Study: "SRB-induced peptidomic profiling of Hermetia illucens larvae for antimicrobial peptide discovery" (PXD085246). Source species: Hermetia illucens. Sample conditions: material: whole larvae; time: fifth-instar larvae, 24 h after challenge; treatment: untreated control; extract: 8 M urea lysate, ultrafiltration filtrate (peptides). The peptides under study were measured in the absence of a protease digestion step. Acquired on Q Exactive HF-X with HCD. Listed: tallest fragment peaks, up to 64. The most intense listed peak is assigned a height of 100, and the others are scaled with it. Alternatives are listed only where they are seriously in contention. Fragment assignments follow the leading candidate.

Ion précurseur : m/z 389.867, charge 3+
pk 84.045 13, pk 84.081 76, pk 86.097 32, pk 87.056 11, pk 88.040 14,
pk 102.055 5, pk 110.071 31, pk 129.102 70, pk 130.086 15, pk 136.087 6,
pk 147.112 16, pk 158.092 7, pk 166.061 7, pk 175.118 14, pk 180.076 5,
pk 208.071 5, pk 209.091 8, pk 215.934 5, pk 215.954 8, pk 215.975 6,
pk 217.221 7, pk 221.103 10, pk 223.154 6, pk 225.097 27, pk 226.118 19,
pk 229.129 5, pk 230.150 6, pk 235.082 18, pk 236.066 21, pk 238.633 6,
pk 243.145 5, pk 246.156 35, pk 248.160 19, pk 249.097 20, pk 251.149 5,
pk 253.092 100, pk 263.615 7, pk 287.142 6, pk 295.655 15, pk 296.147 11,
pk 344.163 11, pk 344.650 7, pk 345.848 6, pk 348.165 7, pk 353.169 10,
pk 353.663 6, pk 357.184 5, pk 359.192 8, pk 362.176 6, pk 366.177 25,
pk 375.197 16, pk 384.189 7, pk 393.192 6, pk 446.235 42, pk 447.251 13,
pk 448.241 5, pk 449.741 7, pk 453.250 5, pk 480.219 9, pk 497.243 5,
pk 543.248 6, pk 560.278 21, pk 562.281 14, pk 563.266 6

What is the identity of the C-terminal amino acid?
That is arginine (R).

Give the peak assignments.
84.045,Imm-E-H2O
84.081,Imm-K-NH3
86.097,Imm-L/I
87.056,Imm-N
88.040,a1
102.055,Imm-E
110.071,Imm-H
158.092,y1-NH3
175.118,y1
223.154,internal HI-CO
225.097,a2
229.129,y2-NH3
235.082,b2-H2O
243.145,internal NK
246.156,y2
251.149,internal HI
253.092,b2
295.655,b5-H2O^2+
296.147,b5-NH3^2+
348.165,b3-H2O
353.169,b6-NH3^2+
357.184,y3-H2O
366.177,b3
375.197,y3
384.189,parent-NH3^3+
446.235,y4
449.741,y8-NH3^2+
480.219,b4
497.243,b9^2+
543.248,y5-NH3
560.278,y5

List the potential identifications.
{"DHINKNAEAR": "99%"}

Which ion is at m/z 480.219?
Peak m/z 480.219 -> b4: the first 4 residues (DHIN), charge 1+.

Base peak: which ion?
Identity of m/z 253.092: b2 - the first 2 residues (DH), charge 1+.

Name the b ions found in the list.
b2, b3, b4 and b9.